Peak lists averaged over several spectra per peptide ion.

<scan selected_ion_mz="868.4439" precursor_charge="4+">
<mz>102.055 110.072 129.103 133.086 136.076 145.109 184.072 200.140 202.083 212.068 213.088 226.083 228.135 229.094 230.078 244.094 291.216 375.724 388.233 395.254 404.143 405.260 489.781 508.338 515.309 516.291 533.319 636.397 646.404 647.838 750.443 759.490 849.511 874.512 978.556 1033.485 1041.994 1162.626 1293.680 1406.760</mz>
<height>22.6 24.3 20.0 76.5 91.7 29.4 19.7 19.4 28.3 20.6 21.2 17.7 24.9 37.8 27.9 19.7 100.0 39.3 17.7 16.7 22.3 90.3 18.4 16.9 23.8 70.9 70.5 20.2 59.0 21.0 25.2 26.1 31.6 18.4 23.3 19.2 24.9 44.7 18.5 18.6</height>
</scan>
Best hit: (itraq4)-IHLQNVENSNIC(cam)NNSSNIISSNDLIQNK(itraq4) [0.99]
PTMs: an iTRAQ 4-plex tag on the N-terminus, carbamidomethylation on C12 and an iTRAQ 4-plex tag on K28 | Chemical formula: C138[13C]6H240N44[15N]2O51S | Calculated mass: 3469.7463 Da | Share of listed intensity explained: 81% | Backbone bonds with an ion: 16 of 27 | Stretches of unproven order: I1-H2, N8-N10, C12-N17, S20-N22
Assigned peaks: Imm-E (102.055) | Imm-H (110.072) | tag ion (145.109) | NS-H2O internal (184.072) | NI-CO internal (200.140) | NS internal (202.083) | EN-H2O internal (226.083) | NI internal (228.135) | NN internal (229.094) | ND internal (230.078) | EN internal (244.094) | y1 (291.216) | b5++ (375.724) | y2-NH3 (388.233) | b2 (395.254) | SSND internal (404.143) | y2 (405.260) | b7++ (489.781) | b3 (508.338) | y3-H2O (515.309) | y3-NH3 (516.291) | y3 (533.319) | b4 (636.397) | y4 (646.404) | b5 (750.443) | y5 (759.490) | b6 (849.511) | y6 (874.512) | b7 (978.556) | b17-NH3++ (1033.485) | b17++ (1041.994) | y9 (1162.626) | b10 (1293.680) | b11 (1406.760)

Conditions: Sample source (organism): Plasmodium falciparum. Which fragmentation method? HCD.